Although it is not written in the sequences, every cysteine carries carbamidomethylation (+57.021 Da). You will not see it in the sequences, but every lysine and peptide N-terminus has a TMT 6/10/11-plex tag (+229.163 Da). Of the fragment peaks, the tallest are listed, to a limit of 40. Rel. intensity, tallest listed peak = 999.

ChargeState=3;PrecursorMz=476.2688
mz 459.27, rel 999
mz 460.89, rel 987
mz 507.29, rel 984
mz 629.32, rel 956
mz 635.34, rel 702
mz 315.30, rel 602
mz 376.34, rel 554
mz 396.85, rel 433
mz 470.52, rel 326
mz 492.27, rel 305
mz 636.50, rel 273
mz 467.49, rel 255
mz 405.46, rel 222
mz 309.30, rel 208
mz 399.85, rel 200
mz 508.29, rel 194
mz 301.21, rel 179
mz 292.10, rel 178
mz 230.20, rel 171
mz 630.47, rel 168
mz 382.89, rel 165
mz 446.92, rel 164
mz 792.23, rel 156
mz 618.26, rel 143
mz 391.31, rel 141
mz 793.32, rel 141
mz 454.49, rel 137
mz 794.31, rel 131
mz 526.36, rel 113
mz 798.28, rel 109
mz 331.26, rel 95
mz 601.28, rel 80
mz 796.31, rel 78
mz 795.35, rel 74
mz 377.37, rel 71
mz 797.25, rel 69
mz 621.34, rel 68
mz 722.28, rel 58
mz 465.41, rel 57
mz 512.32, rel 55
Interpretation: VYHYQMK
Posterior probability: 99%
Elemental formula: C61[13C]8H105N13[15N]2O15S | Monoisotopic mass: 1425.7844 Da | Share of listed intensity explained: 66% | Bonds covered: 5 of 6
Peak identities:
376.34,y1
507.29,y2
635.34,y3
798.28,y4
399.85,y4 2+
492.27,b2
629.32,b3
315.30,b3 2+
396.85,b4 2+
460.89,b5 2+
526.36,b6 2+
301.21,a1
601.28,a3
470.52,precursor-H2O 3+
377.37,y1 isotope
508.29,y2 isotope
630.47,b3 isotope
636.50,y3 isotope

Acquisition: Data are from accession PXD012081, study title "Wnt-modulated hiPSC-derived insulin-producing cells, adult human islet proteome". The sample material stems from Homo sapiens. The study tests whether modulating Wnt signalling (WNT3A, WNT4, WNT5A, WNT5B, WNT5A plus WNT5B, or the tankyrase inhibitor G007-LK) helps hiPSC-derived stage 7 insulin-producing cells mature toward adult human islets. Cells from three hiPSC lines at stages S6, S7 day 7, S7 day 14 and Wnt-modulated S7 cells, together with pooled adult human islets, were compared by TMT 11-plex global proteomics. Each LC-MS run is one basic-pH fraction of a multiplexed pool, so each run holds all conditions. The sample: run type: fraction series; material: hiPSC-derived pancreatic endocrine cells and adult pancreatic islets (mixed in TMT pool); extract: basic pH reversed-phase peptide fraction. Enzyme used for proteolysis: trypsin. Mass spectrometer: Orbitrap Fusion. Fragmentation method: CID. Fragment masses are of low resolution, good to about 0.5 m/z.